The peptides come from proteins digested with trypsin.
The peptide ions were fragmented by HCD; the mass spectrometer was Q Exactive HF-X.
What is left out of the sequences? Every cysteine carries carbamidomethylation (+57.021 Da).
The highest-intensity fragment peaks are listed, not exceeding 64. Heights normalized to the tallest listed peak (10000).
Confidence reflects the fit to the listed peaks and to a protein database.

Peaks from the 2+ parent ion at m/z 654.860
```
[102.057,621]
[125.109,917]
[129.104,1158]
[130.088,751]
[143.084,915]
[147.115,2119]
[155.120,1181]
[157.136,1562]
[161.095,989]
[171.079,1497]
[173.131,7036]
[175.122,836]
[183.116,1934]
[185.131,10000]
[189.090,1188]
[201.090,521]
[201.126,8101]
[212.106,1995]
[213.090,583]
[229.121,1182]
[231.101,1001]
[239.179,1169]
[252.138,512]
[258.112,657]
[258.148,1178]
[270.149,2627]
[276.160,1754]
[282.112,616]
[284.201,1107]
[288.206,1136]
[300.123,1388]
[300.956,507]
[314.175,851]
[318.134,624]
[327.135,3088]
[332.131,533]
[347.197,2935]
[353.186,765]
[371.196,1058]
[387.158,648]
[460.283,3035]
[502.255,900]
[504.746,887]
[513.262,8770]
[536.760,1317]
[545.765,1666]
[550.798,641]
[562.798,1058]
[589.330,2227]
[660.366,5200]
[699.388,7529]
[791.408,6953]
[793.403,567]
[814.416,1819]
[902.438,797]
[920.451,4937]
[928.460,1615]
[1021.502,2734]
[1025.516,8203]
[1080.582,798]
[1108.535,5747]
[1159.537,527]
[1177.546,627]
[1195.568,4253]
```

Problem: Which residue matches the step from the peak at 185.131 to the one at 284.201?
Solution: That is a gap of 99.070, so it matches valine (V) (residue mass 99.068).

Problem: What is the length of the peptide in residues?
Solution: 12 residues.

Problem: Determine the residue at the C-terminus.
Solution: The residue is arginine (R).

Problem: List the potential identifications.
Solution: IAVPNDPANELR
Match confidence: firm, 99%

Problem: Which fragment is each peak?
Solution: 102.057: immonium E, 157.136: a2, 175.122: y1, 185.131: b2, 284.201: b3, 288.206: y2, 327.135: int. PND, 504.746: y9-NH3^2, 513.262: y9^2, 562.798: y10^2, 699.388: y6, 814.416: y7, 928.460: y8, 1021.502: b10, 1025.516: y9
Further peaks fit a co-eluting peptide: LSSTEMAELAEK, charge 2, m/z 654.83; its peaks: 147.115: y1, 201.126: b2, 276.160: y2, 347.197: y3, 460.283: y4, 589.330: y5, 660.366: y6, 791.408: y7, 920.451: y8, 1108.535: y10, 1195.568: y11